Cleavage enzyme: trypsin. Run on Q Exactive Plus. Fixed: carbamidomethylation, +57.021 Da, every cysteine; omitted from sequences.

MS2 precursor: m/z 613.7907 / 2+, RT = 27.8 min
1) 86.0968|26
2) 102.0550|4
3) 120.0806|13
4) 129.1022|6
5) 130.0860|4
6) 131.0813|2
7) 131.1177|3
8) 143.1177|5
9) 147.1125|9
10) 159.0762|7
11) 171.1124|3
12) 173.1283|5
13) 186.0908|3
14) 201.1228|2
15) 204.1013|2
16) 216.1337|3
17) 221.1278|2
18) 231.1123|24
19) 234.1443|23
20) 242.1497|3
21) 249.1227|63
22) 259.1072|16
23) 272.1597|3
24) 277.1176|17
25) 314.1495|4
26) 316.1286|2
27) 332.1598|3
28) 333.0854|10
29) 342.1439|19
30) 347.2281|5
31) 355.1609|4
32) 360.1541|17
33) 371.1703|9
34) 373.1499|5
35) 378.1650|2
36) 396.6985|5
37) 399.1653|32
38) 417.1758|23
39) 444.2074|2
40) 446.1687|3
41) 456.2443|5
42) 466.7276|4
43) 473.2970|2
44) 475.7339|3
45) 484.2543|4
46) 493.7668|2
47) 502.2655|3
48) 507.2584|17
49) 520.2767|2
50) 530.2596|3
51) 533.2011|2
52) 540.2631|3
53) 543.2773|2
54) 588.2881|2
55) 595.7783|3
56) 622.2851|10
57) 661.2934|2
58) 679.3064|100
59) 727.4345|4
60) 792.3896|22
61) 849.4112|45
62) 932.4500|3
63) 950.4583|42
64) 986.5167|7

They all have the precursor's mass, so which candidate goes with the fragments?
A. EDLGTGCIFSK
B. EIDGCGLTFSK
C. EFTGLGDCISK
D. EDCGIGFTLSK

C. The matched b and y ions number 2 for A, 2 for B, 13 for C and 3 for D.

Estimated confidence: 0.99
Fragment assignments: {"86.10": "imm L/I", "102.06": "a1+", "120.08": "imm F", "129.10": "y1-H2O+", "130.09": "y1-NH3+", "131.08": "int. TG-CO", "143.12": "int. GL-CO", "147.11": "y1+", "159.08": "int. TG", "171.11": "int. GL", "173.13": "int. IS-CO", "201.12": "int. IS", "216.13": "y2-H2O+", "234.14": "y2+", "249.12": "a2+", "259.11": "b2-H2O+", "272.16": "int. TGL", "277.12": "b2+", "333.09": "int. GDC", "347.23": "y3+", "360.15": "b3-H2O+", "378.17": "b3+", "396.70": "y7++", "417.18": "b4-H2O+", "446.17": "int. LGDC", "466.73": "y9-H2O++", "475.73": "y9++", "507.26": "y4+", "530.26": "b5-H2O+", "540.26": "y10-H2O++", "622.29": "y5+", "661.29": "y6-H2O+", "679.31": "y6+", "792.39": "y7+", "849.41": "y8+", "932.45": "y9-H2O+", "950.46": "y9+"}